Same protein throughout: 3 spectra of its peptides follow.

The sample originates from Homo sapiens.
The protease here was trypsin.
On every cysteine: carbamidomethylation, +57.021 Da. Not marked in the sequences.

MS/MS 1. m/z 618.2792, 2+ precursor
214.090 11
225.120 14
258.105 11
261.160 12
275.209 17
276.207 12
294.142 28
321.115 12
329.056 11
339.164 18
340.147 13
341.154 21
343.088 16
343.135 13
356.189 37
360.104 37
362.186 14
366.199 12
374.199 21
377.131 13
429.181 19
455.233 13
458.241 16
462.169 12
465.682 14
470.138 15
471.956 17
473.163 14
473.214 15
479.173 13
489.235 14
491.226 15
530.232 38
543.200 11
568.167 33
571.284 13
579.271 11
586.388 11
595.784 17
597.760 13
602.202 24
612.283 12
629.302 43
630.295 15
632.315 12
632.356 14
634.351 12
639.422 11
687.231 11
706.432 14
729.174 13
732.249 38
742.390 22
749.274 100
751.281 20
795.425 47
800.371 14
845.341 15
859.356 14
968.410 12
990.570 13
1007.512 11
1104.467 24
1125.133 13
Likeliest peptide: DDEQNFIQNL [98%]
Ion assignments:
y3-H2O 356.19
b3 360.10
y3 374.20
b5 602.20
y5 634.35
b6-NH3 732.25
b6 749.27
b7-NH3 845.34
b9 1104.47

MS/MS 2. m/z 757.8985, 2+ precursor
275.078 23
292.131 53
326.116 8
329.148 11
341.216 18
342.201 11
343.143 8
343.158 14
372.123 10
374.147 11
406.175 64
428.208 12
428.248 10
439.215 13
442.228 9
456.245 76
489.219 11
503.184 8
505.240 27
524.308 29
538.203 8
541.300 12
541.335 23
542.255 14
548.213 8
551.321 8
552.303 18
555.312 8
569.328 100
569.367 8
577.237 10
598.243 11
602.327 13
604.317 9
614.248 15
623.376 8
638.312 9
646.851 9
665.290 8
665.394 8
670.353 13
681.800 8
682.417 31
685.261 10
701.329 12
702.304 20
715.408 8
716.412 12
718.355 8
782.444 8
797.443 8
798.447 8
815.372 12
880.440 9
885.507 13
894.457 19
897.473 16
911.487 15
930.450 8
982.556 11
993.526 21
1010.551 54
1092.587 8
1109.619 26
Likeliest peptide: LDINLLDNVVNCL [99%]
Ion assignments:
internal-NC 275.08
y2 292.13
internal-DNV 329.15
internal-INL 341.22
b3 342.20
internal-DIN 343.16
internal-VNC 374.15
y3 406.18
a4 428.25
b4-NH3 439.22
internal-LDNV 442.23
b4 456.25
y4 505.24
a5 541.34
b5-H2O 551.32
b5-NH3 552.30
b5 569.33
y5 604.32
b6-NH3 665.39
b6 682.42
y6-NH3 701.33
y6 718.36
b7 797.44
b7 M+1 798.45
y7-H2O 815.37
b8-NH3 894.46
b8 911.49
a9 982.56
b9-NH3 993.53
b9 1010.55
b10-NH3 1092.59
b10 1109.62

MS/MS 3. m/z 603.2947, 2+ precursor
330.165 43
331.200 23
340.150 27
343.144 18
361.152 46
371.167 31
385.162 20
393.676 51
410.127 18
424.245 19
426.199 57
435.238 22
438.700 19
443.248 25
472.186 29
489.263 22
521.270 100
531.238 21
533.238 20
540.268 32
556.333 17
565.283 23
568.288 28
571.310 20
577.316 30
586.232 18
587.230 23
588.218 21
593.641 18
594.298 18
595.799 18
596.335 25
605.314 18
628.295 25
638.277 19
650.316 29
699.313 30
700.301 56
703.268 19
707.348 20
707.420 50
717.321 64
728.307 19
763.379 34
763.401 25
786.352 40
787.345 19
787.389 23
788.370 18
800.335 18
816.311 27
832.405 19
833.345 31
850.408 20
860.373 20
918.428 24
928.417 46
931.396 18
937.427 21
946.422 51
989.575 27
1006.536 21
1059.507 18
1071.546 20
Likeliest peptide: CLSENISAAIQ [98%]
Ion assignments:
internal-LSE 330.17
y3 331.20
b3-H2O 343.14
b3 361.15
b4-H2O 472.19
y5 489.26
b5-H2O 586.23
b6-H2O 699.31
b6-NH3 700.30
b6 717.32
a9 918.43
b9-H2O 928.42
b9 946.42
b10 1059.51

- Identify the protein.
  Exportin-1 (XPO1, O14980).

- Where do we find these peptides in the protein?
  LDINLLDNVVNCL (23-35), DDEQNFIQNL (313-322), CLSENISAAIQ (723-733).

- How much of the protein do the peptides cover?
  3% coverage, from 34 of 1071 residues.